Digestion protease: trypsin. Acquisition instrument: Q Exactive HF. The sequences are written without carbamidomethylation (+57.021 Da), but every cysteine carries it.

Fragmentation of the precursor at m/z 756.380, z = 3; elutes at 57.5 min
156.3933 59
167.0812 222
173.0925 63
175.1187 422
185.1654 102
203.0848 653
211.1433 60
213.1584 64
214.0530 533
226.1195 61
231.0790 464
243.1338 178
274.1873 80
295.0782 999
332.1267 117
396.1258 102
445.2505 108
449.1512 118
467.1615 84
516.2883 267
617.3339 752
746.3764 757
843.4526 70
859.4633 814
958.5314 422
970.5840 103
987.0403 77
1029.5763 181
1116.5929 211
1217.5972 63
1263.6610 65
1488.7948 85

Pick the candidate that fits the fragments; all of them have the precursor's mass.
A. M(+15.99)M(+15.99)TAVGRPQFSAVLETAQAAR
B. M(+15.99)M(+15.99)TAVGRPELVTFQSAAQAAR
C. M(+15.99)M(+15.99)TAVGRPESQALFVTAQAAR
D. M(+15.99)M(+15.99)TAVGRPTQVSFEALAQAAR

(A)

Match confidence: 99%
Labelled peaks:
int TA	173.0925
y1	175.1187
int VL-CO	185.1654
int VL	213.1584
int PQ	226.1195
b2-CH4SO	231.0790
int LE	243.1338
b2	295.0782
b3-CH4SO	332.1267
b3	396.1258
y4	445.2505
b4-H2O	449.1512
b4	467.1615
y5	516.2883
y6	617.3339
y7	746.3764
y8	859.4633
y9	958.5314
y19^2	987.0403
y10	1029.5763
y11	1116.5929
y12	1263.6610
y14	1488.7948